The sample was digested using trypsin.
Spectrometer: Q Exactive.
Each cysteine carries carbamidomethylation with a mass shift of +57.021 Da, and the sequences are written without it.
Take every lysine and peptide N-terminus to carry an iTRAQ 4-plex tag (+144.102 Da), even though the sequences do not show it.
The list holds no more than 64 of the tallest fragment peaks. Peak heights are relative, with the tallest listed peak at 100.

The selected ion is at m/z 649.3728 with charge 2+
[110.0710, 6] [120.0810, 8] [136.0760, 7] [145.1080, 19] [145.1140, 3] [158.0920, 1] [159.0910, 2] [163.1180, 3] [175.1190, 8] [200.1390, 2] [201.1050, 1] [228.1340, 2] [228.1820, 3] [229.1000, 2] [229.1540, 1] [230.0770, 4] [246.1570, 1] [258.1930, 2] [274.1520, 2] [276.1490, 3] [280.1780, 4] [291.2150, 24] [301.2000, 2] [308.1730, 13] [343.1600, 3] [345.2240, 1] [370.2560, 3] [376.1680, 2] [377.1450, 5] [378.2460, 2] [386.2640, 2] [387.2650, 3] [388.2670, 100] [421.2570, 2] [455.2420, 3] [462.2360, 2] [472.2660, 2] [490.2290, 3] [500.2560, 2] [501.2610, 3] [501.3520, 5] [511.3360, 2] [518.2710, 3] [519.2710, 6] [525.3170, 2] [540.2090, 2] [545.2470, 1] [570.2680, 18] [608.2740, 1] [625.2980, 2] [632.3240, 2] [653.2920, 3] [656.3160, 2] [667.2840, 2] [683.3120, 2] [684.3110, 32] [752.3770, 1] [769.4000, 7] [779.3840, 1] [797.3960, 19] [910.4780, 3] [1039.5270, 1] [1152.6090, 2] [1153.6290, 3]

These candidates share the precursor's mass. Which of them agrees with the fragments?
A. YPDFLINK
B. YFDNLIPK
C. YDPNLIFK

The answer is YFDNLIPK, option B. Ion matches (b and y): 2 for A, 9 for B and 2 for C.

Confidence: confident, 99%
Labelled peaks:
m/z 291.2150: y1
m/z 388.2670: y2
m/z 501.3520: y3
m/z 308.1730: b1
m/z 455.2420: b2
m/z 570.2680: b3
m/z 684.3110: b4
m/z 797.3960: b5
m/z 910.4780: b6
m/z 370.2560: y2-H2O
m/z 667.2840: b4-NH3
m/z 779.3840: b5-H2O
m/z 280.1780: a1
m/z 656.3160: a4
m/z 769.4000: a5
m/z 200.1390: NL-CO internal
m/z 228.1340: NL internal
m/z 230.0770: DN internal
m/z 343.1600: DNL internal
m/z 377.1450: FDN internal
m/z 490.2290: FDNL internal
m/z 120.0810: imm(F)
m/z 136.0760: imm(Y)
m/z 145.1080: intact tag